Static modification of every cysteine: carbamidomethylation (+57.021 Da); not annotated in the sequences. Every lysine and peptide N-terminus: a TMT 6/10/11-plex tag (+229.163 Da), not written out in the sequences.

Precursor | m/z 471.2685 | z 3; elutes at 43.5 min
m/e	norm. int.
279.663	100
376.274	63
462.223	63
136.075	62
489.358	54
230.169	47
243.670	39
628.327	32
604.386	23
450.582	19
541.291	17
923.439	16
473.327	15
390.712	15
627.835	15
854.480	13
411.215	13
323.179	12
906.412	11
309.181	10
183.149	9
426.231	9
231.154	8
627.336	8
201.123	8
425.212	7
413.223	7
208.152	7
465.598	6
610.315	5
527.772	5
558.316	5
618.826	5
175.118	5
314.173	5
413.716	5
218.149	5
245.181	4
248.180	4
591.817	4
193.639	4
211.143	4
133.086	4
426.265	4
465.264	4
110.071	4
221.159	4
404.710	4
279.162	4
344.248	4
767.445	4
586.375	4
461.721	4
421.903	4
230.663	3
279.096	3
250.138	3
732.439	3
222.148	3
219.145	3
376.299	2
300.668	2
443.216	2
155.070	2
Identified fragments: 376.274 -> y1 +K, 489.358 -> y2 +L, 245.181 -> y2++, 604.386 -> y3 +D, 767.445 -> y4 +Y, 854.480 -> y5 +S, 193.639 -> b1++ +R, 222.148 -> b2++ +G, 558.316 -> b3 +D, 279.663 -> b3++, 323.179 -> b4++ +S, 404.710 -> b5++ +Y, 923.439 -> b6 +D, 462.223 -> b6++, 586.375 -> y3-H2O, 426.265 -> b2-NH3, 541.291 -> b3-NH3, 627.336 -> b4-H2O, 628.327 -> b4-NH3, 314.173 -> b4-H2O++, 906.412 -> b6-NH3, 465.264 -> parent-H2O+++, 465.598 -> parent-NH3+++, 279.096 -> int(YD), 136.075 -> immonium Y, 230.169 -> whole tag
Hits:
1. RGDSYDLK | 99%
Mods: only the fixed ones
Theoretical neutral mass: 1410.7873 Da
Mass error: -2.5 ppm
Matched intensity: 68%
Bond coverage: 7 of 7
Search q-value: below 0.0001
Protein: Proto-oncogene vav (Vav1, P27870)
Location: 437-444
Species: Mus musculus

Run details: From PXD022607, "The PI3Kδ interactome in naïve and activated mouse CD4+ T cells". The biological material was derived from Mus musculus. Sample conditions: material: CD4+ T cell blasts; extract: streptavidin affinity purification; mixed: p110δ-AviTag vs control pull-down, unstimulated vs TCR-stimulated. Proteins were digested with trypsin. Instrument = Q Exactive Plus; fragmentation = HCD.